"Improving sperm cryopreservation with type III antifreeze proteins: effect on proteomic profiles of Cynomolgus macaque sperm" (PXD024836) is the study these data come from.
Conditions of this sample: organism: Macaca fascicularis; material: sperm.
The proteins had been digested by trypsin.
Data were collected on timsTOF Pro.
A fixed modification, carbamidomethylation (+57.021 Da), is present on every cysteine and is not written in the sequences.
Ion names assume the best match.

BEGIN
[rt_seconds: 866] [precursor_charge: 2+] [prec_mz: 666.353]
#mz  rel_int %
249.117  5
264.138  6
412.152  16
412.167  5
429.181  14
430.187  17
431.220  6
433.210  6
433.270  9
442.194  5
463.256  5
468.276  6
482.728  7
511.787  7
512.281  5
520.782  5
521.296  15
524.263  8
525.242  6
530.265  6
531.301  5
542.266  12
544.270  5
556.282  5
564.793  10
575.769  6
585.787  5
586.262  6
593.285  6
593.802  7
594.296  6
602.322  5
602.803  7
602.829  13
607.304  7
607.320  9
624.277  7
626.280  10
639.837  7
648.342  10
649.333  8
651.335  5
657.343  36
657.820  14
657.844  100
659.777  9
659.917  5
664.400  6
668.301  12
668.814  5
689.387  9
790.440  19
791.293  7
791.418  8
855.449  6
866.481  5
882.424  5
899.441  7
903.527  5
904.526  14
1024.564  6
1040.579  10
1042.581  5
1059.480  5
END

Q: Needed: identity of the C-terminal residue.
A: Lysine [K].

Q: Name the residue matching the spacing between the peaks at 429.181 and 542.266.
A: Taking the difference yields 113.085, in agreement with leucine or isoleucine (L/I), residue mass 113.084.

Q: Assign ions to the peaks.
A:
657.844  precursor-NH3++
657.343  precursor-H2O++
790.440  y7+
429.181  b3+
542.266  b4+
1040.579  y9+
626.280  b5-NH3+
564.793  b9++
433.270  y4+
689.387  y6+
524.263  b4-H2O+
511.787  y9-H2O++
899.441  b7+
593.802  y10-NH3++
525.242  b4-NH3+
264.138  a2+
903.527  y8+
412.167  b3-NH3+
556.282  b9-NH3++
602.322  y10++
520.782  y9++
882.424  b7-NH3+
512.281  y9-NH3++

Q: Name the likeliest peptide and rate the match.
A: QYHLTQQTKGK, 0.99

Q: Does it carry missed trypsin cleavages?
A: missed=1; after K9.

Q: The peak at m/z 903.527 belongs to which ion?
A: The peak at m/z 903.527 is the ion y8+, which here means the last 8 residues (LTQQTKGK), charge 1+.

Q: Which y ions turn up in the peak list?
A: y4, y6, y7, y8, y9 and y10.